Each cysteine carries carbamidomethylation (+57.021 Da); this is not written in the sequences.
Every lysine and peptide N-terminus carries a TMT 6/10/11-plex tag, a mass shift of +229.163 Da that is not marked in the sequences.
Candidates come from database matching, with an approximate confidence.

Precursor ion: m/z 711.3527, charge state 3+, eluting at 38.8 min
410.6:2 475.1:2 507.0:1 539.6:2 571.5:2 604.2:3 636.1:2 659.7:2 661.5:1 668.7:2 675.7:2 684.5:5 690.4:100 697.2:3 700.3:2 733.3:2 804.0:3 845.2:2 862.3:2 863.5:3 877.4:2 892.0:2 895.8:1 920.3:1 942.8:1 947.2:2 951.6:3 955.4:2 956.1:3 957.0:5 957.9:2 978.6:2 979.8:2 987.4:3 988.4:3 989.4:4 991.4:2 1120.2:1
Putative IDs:
1. LTCEEEEEKM[Oxidation]FGR | probable, 90%
Modified residues: oxidation on M10; Monoisotopic mass: 2131.0331 Da; Explained intensity: 7%; From protein: SWI/SNF-related matrix-associated actin-dependent regulator of chromatin subfamily A member 4 (SMARCA4, P51532); Species: Homo sapiens
Identified fragments:
* 604.2 = b3
* 733.3 = b4
* 862.3 = b5
* 991.4 = b6
* 804.0 = b9 2+

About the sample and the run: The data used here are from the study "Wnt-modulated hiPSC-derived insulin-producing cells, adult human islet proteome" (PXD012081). Sample organism: Homo sapiens. Sample details: run type: fraction series; material: hiPSC-derived pancreatic endocrine cells and adult pancreatic islets (mixed in TMT pool); extract: basic pH reversed-phase peptide fraction. The digesting enzyme was trypsin. Spectra from Orbitrap Fusion, fragmentation method CID. Fragments were measured at unit resolution, so match them within 0.5 m/z.